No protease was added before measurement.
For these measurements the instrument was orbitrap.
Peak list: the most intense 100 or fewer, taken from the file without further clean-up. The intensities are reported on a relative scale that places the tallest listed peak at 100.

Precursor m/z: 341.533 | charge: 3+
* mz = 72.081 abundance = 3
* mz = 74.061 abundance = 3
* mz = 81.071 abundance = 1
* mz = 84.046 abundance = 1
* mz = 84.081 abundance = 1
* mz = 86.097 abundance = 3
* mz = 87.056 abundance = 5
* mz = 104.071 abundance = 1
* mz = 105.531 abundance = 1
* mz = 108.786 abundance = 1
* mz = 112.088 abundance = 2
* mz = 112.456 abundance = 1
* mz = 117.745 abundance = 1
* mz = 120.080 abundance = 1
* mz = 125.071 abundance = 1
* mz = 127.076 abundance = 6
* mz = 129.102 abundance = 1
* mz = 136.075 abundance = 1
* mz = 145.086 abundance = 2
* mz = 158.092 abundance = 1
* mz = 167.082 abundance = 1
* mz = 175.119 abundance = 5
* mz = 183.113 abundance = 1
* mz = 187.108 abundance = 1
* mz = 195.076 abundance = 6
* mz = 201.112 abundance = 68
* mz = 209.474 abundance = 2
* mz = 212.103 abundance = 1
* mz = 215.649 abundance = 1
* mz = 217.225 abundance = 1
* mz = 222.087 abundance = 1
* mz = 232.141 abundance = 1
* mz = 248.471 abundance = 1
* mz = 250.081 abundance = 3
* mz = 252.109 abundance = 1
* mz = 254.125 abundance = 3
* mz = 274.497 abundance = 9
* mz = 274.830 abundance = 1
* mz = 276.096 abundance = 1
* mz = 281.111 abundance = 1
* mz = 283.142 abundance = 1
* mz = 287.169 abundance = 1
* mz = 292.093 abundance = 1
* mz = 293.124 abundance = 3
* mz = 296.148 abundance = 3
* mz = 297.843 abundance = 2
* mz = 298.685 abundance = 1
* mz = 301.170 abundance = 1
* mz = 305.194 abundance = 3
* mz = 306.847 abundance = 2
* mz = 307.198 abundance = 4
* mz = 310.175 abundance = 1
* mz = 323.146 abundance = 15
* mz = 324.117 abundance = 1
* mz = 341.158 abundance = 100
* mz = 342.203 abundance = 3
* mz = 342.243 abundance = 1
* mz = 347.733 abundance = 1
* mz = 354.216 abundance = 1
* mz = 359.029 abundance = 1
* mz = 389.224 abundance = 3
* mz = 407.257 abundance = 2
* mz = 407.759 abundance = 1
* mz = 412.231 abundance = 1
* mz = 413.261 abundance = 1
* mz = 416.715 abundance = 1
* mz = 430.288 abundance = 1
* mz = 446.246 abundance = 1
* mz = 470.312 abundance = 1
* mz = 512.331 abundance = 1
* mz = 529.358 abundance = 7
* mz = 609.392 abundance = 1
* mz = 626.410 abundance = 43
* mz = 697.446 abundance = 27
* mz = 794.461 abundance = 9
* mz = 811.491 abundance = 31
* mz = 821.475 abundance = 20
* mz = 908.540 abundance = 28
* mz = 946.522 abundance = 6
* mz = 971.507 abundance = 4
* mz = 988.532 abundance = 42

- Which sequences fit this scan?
  NPNAPVVRR - 99%

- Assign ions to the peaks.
  626.41 = y5+, 811.49 = y7+, 908.54 = y8+, 697.45 = y6+, 794.46 = y7-NH3+, 529.36 = y4+, 195.08 = b2-NH3+, 175.12 = y1+, 87.06 = a1+, 305.19 = y5-NH3++, 72.08 = Imm-V, 112.09 = Imm-R-NH3, 212.10 = b2+, 413.26 = y3-NH3+, 215.65 = y3++, 158.09 = y1-NH3+, 512.33 = y4-NH3+, 283.14 = int. PNA, 430.29 = y3+

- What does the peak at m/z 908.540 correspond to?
  m/z: 908.540 | Ion: y8+ | Description: the last 8 residues (PNAPVVRR), charge 1+